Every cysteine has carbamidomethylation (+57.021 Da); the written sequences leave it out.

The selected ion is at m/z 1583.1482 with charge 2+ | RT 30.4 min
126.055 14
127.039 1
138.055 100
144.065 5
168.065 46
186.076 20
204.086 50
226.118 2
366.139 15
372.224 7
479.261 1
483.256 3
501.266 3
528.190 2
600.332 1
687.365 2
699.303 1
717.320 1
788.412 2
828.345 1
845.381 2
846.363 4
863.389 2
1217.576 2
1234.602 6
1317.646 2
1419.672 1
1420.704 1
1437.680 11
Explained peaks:
372.224,y3 +PQK
501.266,y4 +E
600.332,y5 +V
687.365,y6 +S
788.412,y7 +T
863.389,b8
483.256,y4-H2O
717.320,b7-NH3
845.381,b8-H2O
846.363,b8-NH3
138.055,HexNAc fragment
144.065,HexNAc fragment
168.065,HexNAc-2H2O
186.076,HexNAc-H2O
204.086,HexNAc
366.139,HexHexNAc
528.190,Hex2HexNAc
1234.602,Y0
1437.680,Y1
226.118,internal-PQ
Leading candidate: FANNTSVEPQK carrying about 1931 Da of N-glycan of unsettled composition
Match probability: 0.90
Runners-up: none in contention
Neutral mass: 3164.282 Da

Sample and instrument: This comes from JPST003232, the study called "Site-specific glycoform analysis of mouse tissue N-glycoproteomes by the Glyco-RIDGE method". The material is from Mus musculus. The study maps site-specific N-glycoforms across six mouse tissues (kidney, liver, pancreas, spleen, stomach, testis) to compare glycan heterogeneity between tissues. It uses an MS1-based glycopeptide detection method (Glyco-RIDGE). Glycopeptides were desialylated and some were fractionated on reversed-phase (ODS) before LC-MS. Sample details: material: pancreas. Proteins were digested with trypsin. Acquisition instrument: LTQ Orbitrap Velos.